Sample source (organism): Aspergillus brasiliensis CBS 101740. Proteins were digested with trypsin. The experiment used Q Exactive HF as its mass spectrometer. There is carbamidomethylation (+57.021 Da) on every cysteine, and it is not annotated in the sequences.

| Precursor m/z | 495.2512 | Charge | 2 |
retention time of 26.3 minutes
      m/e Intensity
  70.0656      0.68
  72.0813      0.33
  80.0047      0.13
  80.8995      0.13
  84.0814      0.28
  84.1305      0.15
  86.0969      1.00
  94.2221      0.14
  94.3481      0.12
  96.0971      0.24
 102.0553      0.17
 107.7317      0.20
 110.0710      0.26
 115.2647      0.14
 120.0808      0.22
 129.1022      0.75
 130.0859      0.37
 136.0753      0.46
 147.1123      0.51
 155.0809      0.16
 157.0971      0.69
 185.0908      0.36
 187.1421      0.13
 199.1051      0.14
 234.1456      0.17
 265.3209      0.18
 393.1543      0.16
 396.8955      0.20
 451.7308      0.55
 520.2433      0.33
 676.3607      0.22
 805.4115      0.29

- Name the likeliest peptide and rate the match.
  SPEEFGPVK
Match confidence: very high

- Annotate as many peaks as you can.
  147.1123: y1
676.3607: y6
805.4115: y7
451.7308: y8++
185.0908: b2
129.1022: y1-H2O
130.0859: y1-NH3
157.0971: a2
155.0809: int GP
70.0656: imm(P)
72.0813: imm(V)
84.0814: imm(K-NH3)
102.0553: imm(E)
120.0808: imm(F)

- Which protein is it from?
  CENP-V/GFA domain-containing protein (ASPBRDRAFT_51451, A0A1L9UVM2), residues 43 to 51.

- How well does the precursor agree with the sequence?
  The expected m/z is 495.2506, making the error +1.3 ppm.

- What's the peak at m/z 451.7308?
  m/z 451.7308 is assigned as y8++, that is, the last 8 residues (PEEFGPVK), charge 2+.

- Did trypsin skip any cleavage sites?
  No missed sites.